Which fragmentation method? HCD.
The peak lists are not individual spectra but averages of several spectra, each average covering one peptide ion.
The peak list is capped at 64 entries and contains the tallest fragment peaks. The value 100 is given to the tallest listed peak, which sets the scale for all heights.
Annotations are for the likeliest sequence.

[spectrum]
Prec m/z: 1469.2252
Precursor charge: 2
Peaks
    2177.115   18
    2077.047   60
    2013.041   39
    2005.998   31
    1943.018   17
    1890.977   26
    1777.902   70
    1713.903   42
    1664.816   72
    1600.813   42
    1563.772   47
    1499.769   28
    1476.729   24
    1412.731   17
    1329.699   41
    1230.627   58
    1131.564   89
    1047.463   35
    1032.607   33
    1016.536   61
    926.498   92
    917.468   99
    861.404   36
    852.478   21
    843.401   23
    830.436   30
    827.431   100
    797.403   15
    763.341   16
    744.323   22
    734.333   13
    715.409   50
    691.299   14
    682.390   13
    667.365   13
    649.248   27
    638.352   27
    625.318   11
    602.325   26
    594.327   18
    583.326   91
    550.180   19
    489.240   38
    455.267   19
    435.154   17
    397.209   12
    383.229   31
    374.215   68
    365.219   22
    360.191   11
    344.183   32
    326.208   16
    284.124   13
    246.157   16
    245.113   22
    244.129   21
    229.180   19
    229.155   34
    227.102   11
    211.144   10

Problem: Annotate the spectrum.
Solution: y(2) +AR (246.157) | y(3) +Q (374.215) | y(4) +D (489.240) | y(5) +L (602.325) | y(6) +L (715.409) | y(7) +D (830.436) | y(8) +S (917.468) | y(9) +V (1016.536) | y(10) +D (1131.564) | y(11) +V (1230.627) | y(12) +V (1329.699) | y(13) +M[Oxidation] (1476.729) | y(14) +S (1563.772) | y(15) +T (1664.816) | y(16) +L (1777.902) | y(17) +I (1890.977) | y(18) +D (2005.998) | y(19) +A (2077.047) | b(6) (691.299) | b(8) +AV (861.404) | b(10) +AD (1047.463) | y(13)-CH4SO (1412.731) | y(14)-CH4SO (1499.769) | y(15)-CH4SO (1600.813) | y(16)-CH4SO (1713.903) | y(19)-CH4SO (2013.041) | b(7)-H2O (744.323) | b(8)-CH4SO (797.403) | b(8)-H2O (843.401) | int. DTM[Oxidation]A (435.154)

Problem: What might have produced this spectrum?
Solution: VLDDTM[Oxidation]AVADILTSM[Oxidation]VVDVSDLLDQAR
Match confidence: confident

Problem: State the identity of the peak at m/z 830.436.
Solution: Assignment for m/z 830.436: y(7), i.e. the last 7 residues (DLLDQAR), charge 1+.